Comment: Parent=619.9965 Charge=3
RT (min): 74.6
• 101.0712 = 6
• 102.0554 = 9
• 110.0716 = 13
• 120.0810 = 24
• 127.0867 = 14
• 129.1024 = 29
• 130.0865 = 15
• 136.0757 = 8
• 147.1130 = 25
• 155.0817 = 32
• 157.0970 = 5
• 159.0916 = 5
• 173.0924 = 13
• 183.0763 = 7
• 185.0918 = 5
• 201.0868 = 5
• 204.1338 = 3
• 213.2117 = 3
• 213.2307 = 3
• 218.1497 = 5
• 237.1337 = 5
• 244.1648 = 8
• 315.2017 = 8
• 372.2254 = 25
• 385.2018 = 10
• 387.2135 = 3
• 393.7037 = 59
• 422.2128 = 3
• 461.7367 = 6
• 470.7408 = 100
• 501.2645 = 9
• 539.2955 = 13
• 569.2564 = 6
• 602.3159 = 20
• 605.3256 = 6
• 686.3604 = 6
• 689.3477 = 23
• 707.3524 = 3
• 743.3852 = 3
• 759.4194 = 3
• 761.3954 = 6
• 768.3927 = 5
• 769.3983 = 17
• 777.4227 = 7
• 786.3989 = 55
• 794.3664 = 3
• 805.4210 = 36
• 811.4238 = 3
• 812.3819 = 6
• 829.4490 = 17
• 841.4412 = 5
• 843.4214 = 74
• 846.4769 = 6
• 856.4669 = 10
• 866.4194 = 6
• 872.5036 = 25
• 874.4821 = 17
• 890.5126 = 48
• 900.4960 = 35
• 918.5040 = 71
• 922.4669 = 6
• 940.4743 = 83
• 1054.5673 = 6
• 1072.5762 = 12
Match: EASLRFTLPGPSTEGPAK
Certainty: 99%
Competing matches: n/a
Calculated monoisotopic mass: 1856.9632 Da; Matched intensity: 83%; Bond coverage: 12 of 17; Measured neutral mass: 1856.968 Da
Peak annotations:
• 101.0712 = 6 = ?
• 102.0554 = 9 = a1
• 110.0716 = 13 = ?
• 120.0810 = 24 = immonium F
• 127.0867 = 14 = internal PG-CO
• 129.1024 = 29 = y1-H2O
• 130.0865 = 15 = y1-NH3
• 136.0757 = 8 = ?
• 147.1130 = 25 = y1
• 155.0817 = 32 = internal PG
• 157.0970 = 5 = internal PS-CO
• 159.0916 = 5 = ?
• 173.0924 = 13 = a2
• 183.0763 = 7 = b2-H2O
• 185.0918 = 5 = internal PS
• 201.0868 = 5 = b2
• 204.1338 = 3 = ?
• 213.2117 = 3 = ?
• 213.2307 = 3 = ?
• 218.1497 = 5 = y2
• 237.1337 = 5 = ?
• 244.1648 = 8 = ?
• 315.2017 = 8 = y3
• 372.2254 = 25 = y4
• 385.2018 = 10 = ?
• 387.2135 = 3 = ?
• 393.7037 = 59 = y8++
• 422.2128 = 3 = y9++
• 461.7367 = 6 = y10-H2O++
• 470.7408 = 100 = y10++
• 501.2645 = 9 = y5
• 539.2955 = 13 = b5-H2O
• 569.2564 = 6 = internal PGPSTE
• 602.3159 = 20 = y6
• 605.3256 = 6 = ?
• 686.3604 = 6 = b6-H2O
• 689.3477 = 23 = y7
• 707.3524 = 3 = ?
• 743.3852 = 3 = ?
• 759.4194 = 3 = ?
• 761.3954 = 6 = ?
• 768.3927 = 5 = y8-H2O
• 769.3983 = 17 = ?
• 777.4227 = 7 = y15-NH3++
• 786.3989 = 55 = y8
• 794.3664 = 3 = ?
• 805.4210 = 36 = b7
• 811.4238 = 3 = ?
• 812.3819 = 6 = ?
• 829.4490 = 17 = y16++
• 841.4412 = 5 = ?
• 843.4214 = 74 = y9
• 846.4769 = 6 = ?
• 856.4669 = 10 = ?
• 866.4194 = 6 = ?
• 872.5036 = 25 = ?
• 874.4821 = 17 = ?
• 890.5126 = 48 = a8
• 900.4960 = 35 = b8-H2O
• 918.5040 = 71 = b8
• 922.4669 = 6 = y10-H2O
• 940.4743 = 83 = y10
• 1054.5673 = 6 = b10-H2O
• 1072.5762 = 12 = b10

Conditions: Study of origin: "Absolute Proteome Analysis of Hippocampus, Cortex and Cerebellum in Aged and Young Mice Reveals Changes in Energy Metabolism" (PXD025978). Sample origin: Mus musculus. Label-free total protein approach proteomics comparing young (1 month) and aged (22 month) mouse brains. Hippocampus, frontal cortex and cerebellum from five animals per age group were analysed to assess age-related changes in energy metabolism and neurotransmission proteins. Experimental condition: strain: C57BL/10J; extract: SDS lysate, MED FASP LysC and trypsin digest. Enzyme used for proteolysis: trypsin. Mass spectrometer: Q Exactive HF. Fragmentation method: HCD.